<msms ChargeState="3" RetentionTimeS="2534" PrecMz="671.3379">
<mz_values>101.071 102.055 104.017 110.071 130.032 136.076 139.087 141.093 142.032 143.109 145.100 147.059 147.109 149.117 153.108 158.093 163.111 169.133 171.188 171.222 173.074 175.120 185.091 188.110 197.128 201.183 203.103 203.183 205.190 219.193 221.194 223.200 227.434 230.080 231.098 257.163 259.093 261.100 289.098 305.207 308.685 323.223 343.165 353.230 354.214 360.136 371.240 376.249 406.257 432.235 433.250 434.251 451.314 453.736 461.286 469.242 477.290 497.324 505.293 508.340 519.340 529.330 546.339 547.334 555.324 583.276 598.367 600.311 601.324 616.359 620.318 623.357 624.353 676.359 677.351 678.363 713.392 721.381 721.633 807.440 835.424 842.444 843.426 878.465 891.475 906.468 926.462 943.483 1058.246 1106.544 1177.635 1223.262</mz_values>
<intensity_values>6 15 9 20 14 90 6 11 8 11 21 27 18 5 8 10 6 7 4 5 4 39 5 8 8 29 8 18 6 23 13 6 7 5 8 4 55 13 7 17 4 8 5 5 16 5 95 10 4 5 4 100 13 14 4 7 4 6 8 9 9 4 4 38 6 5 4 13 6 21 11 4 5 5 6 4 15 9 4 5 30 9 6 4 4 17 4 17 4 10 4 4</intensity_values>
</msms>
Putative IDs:
1. [iTRAQ8plex]-EIC[Propionamide]NAYTELNDPVR (90%)
Mods: an iTRAQ 8-plex tag on the N-terminus and propionamide on C3
Formula: C79[13C]7H138N23[15N]O29S
Calculated mass: 2010.9987 Da
Precursor mass error: -3.4 ppm
Explained intensity: 52%
Backbone bonds with an ion: 11 of 13
Measured neutral mass: 2010.992 Da
Order taken from the database: N10-D11, P12-V13
Fragment assignments: 102.055 imm(E), 136.076 imm(Y), 158.093 y1-NH3+, 169.133 int PV-CO, 175.120 y1+, 197.128 int PV, 203.103 int TE-CO, 231.098 int TE, 257.163 y2-NH3+, 261.100 int C[Propionamide]N-CO, 289.098 int C[Propionamide]N, 353.230 y3-H2O+, 354.214 y3-NH3+, 371.240 y3+, 406.257 a1+, 434.251 b1+, 469.242 y4-NH3+, 519.340 a2+, 529.330 b2-H2O+, 547.334 b2+, 583.276 y5-NH3+, 600.311 y5+, 713.392 y6+, 721.381 b3+, 835.424 b4+, 842.444 y7+, 878.465 a5+, 906.468 b5+, 926.462 y8-NH3+, 943.483 y8+, 1106.544 y9+

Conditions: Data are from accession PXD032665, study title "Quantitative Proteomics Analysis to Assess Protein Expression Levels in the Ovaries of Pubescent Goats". Taxon: Capra hircus. Cleavage enzyme: trypsin. The instrument used was Q Exactive HF.